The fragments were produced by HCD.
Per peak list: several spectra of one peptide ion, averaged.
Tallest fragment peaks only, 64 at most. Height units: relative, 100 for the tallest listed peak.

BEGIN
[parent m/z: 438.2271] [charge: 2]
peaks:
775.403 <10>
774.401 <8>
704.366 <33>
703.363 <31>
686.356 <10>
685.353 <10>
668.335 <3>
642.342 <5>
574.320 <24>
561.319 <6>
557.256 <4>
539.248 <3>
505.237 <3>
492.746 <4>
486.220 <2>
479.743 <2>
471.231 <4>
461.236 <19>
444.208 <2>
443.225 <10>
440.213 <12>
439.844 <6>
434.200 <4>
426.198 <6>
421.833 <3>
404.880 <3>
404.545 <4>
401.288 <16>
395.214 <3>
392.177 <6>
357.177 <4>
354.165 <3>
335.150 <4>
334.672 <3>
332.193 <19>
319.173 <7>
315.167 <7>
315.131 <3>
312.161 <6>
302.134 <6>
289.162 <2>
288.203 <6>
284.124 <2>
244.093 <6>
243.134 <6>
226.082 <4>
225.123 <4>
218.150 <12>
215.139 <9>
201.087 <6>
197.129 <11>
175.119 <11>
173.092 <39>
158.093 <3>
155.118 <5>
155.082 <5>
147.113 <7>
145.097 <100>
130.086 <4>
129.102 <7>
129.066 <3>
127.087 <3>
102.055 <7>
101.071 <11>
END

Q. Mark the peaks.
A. 102.055 -> Imm-E | 129.102 -> y(1)-H2O | 130.086 -> y(1)-NH3 | 145.097 -> a(2) | 147.113 -> y(1) | 155.082 -> b(2)-H2O | 173.092 -> b(2) | 201.087 -> internal AE | 215.139 -> internal EI-CO | 218.150 -> y(2) | 225.123 -> internal EI-H2O | 226.082 -> internal EN-H2O | 243.134 -> internal EI | 244.093 -> internal EN | 284.124 -> b(3)-H2O | 302.134 -> b(3) | 315.131 -> internal ENA | 315.167 -> y(3)-NH3 | 332.193 -> y(3) | 357.177 -> internal IEN | 443.225 -> y(4)-H2O | 444.208 -> y(4)-NH3 | 461.236 -> y(4) | 486.220 -> internal EIEN | 574.320 -> y(5) | 685.353 -> y(6)-H2O | 703.363 -> y(6) | 774.401 -> y(7)

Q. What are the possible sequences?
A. TAEIENAK - 0.99

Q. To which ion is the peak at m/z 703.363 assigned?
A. Peak at m/z 703.363, assigned y(6): the last 6 residues (EIENAK), charge 1+.